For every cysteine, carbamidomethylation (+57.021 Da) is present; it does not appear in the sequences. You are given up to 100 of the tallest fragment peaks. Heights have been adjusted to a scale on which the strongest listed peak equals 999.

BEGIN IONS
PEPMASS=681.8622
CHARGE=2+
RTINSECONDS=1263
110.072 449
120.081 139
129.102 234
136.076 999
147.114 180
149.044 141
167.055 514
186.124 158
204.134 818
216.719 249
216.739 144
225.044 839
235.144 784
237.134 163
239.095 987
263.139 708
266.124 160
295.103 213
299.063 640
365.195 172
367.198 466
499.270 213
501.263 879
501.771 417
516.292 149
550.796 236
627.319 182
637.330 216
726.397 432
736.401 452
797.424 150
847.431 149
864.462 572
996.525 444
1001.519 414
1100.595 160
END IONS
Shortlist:
- YVVHQVAQAYGK (prob. 99%)
PTMs: none
Chemical formula: C63H95N17O17
Explained intensity: 69%
Measured neutral mass: 1361.710 Da
Stretches of unproven order: Y1-V2, Q8-A9
What each peak is: 110.072: immonium H; 129.102: y1-H2O; 136.076: immonium Y; 147.114: y1; 186.124: y2-H2O; 204.134: y2; 235.144: a2; 237.134: VH internal; 263.139: b2; 266.124: HQ internal; 365.195: VHQ internal; 367.198: y3; 499.270: b4; 501.263: y9++; 550.796: y10++; 627.319: b5; 637.330: y6; 726.397: b6; 736.401: y7; 797.424: b7; 847.431: y8-NH3; 864.462: y8; 996.525: b9; 1001.519: y9; 1100.595: y10

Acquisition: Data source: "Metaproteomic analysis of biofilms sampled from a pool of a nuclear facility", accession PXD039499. Protease used: trypsin. The data come from Q Exactive HF.